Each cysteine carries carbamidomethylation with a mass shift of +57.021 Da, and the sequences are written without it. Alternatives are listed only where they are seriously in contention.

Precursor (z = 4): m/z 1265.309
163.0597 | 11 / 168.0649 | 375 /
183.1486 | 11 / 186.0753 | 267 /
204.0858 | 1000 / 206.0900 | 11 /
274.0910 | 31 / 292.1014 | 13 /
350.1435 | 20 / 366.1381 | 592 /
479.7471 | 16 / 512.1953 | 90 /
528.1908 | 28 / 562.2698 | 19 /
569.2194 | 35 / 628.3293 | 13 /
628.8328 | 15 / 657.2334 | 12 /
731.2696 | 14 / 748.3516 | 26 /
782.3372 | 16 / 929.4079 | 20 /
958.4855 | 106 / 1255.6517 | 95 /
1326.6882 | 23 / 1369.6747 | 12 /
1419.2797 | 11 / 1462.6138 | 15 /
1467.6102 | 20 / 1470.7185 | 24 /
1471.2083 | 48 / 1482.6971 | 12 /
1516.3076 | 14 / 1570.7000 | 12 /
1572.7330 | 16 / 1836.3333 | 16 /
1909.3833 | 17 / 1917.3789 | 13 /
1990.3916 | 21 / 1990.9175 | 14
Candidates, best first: unassigned

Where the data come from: The peptides result from digestion with trypsin. Fragmentation was done with HCD.